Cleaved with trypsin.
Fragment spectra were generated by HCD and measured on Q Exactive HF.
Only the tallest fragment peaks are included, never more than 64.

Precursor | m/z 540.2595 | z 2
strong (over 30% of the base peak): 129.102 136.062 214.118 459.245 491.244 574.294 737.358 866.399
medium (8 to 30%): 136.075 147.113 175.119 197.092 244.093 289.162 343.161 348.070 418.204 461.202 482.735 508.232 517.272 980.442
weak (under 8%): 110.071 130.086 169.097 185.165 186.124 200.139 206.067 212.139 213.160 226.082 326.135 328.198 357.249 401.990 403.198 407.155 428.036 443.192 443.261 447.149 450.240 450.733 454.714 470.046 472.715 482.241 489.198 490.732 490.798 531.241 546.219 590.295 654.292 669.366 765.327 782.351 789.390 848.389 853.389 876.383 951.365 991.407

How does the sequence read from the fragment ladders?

Neutral precursor mass: 1078.504 Da, from m/z 540.2595 at charge 2+.

y series | from C-terminus | start H2O + H+ (19.018):
y1 175.119: +156.101 = R
y 289.162: +114.043 = maybe N, or G + G
y 418.204: +129.042 = E
y 517.272: +99.068 = V
y 574.294: +57.022 = G
y 737.358: +163.064 = Y
y 866.399: +129.041 = E
y 980.442: +114.043 = N
Going from the last y ion to the whole peptide (MH+): 99.07 = V

Reading the b ions from the N-terminus, with a proton (1.007) as the start:
b2 214.118: +213.111 = possibly G + R, or N + V
b3 343.161: +129.043 = E

So far the sequence reads VNEYGVE[114.043 Da]R, with masses in place of the unread parts.

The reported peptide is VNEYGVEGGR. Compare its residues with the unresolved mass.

The gap of 114.043 is GG, calculated 114.043.
The peptide's calculated mass is 1078.504 Da.

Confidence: 99%
Peak identities: {"y(6)": 574.294, "y(7)": 737.358, "y(8)": 866.399, "b(2)": 214.118, "y(4)": 418.204, "b(3)": 343.161, "y(9)": 980.442, "y(3)": 289.162, "b(2)-NH3": 197.092, "internal-NE": 244.093, "y(1)": 175.119, "y(5)": 517.272, "immonium Y": 136.075, "b(3)-NH3": 326.135, "a(2)": 186.124, "internal-NEY": 407.155, "internal-NE-H2O": 226.082, "b(5)-NH3": 546.219, "b(4)-NH3": 489.198}